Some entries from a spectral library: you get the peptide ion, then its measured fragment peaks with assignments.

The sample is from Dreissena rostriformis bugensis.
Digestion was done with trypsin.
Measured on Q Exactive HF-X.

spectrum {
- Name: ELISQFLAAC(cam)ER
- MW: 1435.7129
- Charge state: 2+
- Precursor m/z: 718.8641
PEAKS
'101.071' '8' (immonium Q)
'102.055' '5' (a1)
'104.053' '6'
'110.071' '7'
'120.081' '31' (immonium F)
'129.066' '5'
'129.102' '17'
'136.075' '11'
'147.113' '6'
'159.092' '5'
'175.119' '29' (y1)
'179.048' '7'
'183.113' '7' (int(IS-H2O))
'183.148' '5'
'185.092' '6'
'187.144' '6'
'197.128' '11'
'199.180' '6'
'200.139' '16'
'201.123' '13' (int(IS))
'212.102' '5'
'213.087' '5'
'213.529' '8'
'214.119' '5'
'215.139' '66' (a2)
'216.097' '20' (int(SQ))
'225.123' '12' (b2-H2O)
'228.135' '8'
'232.113' '5'
'233.164' '5' (int(FL-CO))
'242.149' '5'
'243.134' '66' (b2)
'251.152' '4'
'261.158' '5' (int(FL))
'272.172' '36'
'277.120' '5'
'304.161' '7' (y2)
'310.212' '8'
'311.172' '6' (int(ISQ-H2O))
'329.181' '5' (int(ISQ))
'338.207' '6' (b3-H2O)
'356.225' '8'
'363.166' '9' (int(SQF))
'401.286' '5'
'410.750' '6'
'440.220' '5'
'447.168' '5' (y3-NH3)
'458.227' '5'
'464.188' '18' (y3)
'535.225' '35' (y4)
'536.235' '5'
'589.236' '6' (y5-NH3)
'606.265' '63' (y5)
'700.365' '8' (b6-H2O)
'769.428' '40'
'827.443' '5'
'866.419' '76' (y7)
'932.974' '9'
'977.438' '6' (y8-NH3)
'994.475' '26' (y8)
'1064.494' '10' (y9-NH3)
'1081.508' '100' (y9)
'1194.598' '25' (y10)
'1195.587' '13'
}
P(correct): 0.99

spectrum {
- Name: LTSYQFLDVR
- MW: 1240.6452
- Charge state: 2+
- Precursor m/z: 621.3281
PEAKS
'101.071' '11' (immonium Q)
'102.055' '8'
'104.053' '6'
'110.071' '11'
'120.081' '25' (immonium F)
'129.102' '23'
'130.086' '6'
'136.076' '44' (immonium Y)
'142.123' '17'
'147.112' '14'
'152.107' '9'
'157.133' '9'
'158.093' '4' (y1-NH3)
'159.091' '5'
'169.133' '8'
'171.077' '5'
'171.112' '4'
'173.129' '7'
'175.119' '28' (y1)
'183.149' '4'
'185.128' '5'
'187.144' '35' (a2)
'197.129' '19' (b2-H2O)
'198.088' '6'
'201.123' '10'
'207.112' '5'
'210.025' '5'
'211.144' '4'
'213.087' '5'
'215.139' '19' (b2)
'217.134' '5'
'223.107' '24' (int(SY-CO))
'226.118' '5'
'227.175' '4'
'228.135' '7'
'229.154' '4'
'235.108' '4'
'246.155' '9'
'249.122' '4'
'251.102' '8' (int(SY))
'257.160' '4' (y2-NH3)
'266.149' '7'
'274.187' '100' (y2)
'284.162' '17' (b3-H2O)
'292.129' '9' (int(YQ))
'361.148' '4' (int(SYQ-H2O))
'372.187' '4' (y3-NH3)
'379.160' '6' (int(SYQ))
'389.213' '11' (y3)
'410.448' '6'
'502.297' '11' (y4)
'642.841' '4'
'649.366' '34' (y5)
'741.423' '5'
'759.413' '4' (y6-H2O)
'760.397' '14' (y6-NH3)
'777.424' '34' (y6)
'799.407' '7'
'912.490' '7'
'938.514' '5'
'940.480' '25' (y7)
'1027.520' '58' (y8)
'1128.564' '14' (y9)
'1138.536' '5'
}
P(correct): 0.99